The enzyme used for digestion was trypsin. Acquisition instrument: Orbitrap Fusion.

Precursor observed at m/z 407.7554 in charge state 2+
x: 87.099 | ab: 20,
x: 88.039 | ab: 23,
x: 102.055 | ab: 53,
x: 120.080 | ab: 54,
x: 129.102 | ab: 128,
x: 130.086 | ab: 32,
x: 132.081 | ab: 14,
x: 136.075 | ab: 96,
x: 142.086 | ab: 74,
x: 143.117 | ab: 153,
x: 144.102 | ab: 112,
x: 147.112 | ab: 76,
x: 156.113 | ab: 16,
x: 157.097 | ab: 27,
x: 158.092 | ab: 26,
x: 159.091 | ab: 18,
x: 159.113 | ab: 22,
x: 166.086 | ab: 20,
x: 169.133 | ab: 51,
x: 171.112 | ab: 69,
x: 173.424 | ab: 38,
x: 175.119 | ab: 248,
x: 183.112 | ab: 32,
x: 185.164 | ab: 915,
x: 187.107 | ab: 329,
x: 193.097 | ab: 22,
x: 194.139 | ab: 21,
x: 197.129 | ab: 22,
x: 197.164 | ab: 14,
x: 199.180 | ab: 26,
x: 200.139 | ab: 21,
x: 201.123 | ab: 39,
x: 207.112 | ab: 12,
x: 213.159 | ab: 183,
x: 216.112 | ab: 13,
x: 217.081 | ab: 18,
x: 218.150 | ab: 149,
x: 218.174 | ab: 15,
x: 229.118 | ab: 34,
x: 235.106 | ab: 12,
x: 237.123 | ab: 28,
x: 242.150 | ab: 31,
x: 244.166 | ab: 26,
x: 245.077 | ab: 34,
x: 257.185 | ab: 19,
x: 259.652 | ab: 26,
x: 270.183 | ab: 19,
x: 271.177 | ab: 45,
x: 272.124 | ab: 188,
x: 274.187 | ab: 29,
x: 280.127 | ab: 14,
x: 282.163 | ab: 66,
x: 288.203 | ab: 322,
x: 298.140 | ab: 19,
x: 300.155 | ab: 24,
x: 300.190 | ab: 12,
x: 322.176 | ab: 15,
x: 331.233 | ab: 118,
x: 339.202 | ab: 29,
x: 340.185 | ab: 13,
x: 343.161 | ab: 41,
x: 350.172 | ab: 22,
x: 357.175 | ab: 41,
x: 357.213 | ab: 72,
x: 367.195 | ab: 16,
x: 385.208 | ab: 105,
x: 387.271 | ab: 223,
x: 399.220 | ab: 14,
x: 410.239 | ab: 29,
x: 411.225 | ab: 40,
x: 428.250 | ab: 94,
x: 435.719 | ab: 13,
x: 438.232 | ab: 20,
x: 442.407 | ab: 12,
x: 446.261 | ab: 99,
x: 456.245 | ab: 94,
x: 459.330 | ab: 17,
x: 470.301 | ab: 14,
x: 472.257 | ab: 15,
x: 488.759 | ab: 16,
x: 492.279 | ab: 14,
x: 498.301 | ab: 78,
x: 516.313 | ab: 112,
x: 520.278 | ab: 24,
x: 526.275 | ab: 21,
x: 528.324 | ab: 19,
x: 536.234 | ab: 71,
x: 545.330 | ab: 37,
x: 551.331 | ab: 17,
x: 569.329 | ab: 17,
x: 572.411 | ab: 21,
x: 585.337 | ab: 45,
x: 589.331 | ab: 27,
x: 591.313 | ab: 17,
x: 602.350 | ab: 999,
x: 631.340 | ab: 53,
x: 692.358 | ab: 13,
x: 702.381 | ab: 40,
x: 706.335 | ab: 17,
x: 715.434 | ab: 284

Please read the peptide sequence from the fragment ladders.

Precursor: m/z 407.7554; charge: 2+; neutral mass: 813.496 Da.

From the C-terminus, the y series, with water plus one proton (19.018) as its origin:
y1 147.112: +128.094 = K
y2 218.150: +71.038 = A
y3 331.233: +113.083 = L/I
y4 446.261: +115.028 = D
y5 545.330: +99.069 = V
y6 602.350: +57.020 = G
y7 715.434: +113.084 = L/I
From the final y ion to the full peptide (MH+): 99.07 = V

b series read N-terminus first; origin at a proton (1.007):
b2 213.159: +212.152 = perhaps L/I + V (order unknown)
b3 270.183: +57.024 = G

Assigned peptide VLGVDLAK, theoretical mass 813.496 Da. These steps cannot tell L from I.

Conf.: 99%
Fragment assignments: 88.039: immonium D, 129.102: y1-H2O, 130.086: y1-NH3, 143.117: LG-CO internal, 147.112: y1, 157.097: GV internal, 171.112: LG internal, 185.164: a2, 200.139: y2-H2O, 201.123: y2-NH3, 213.159: b2, 218.150: y2, 229.118: DL internal, 270.183: b3, 272.124: GVD internal, 300.155: DLA internal, 331.233: y3, 385.208: LGVD internal, 399.220: VDLA internal, 428.250: y4-H2O, 446.261: y4, 545.330: y5, 602.350: y6, 715.434: y7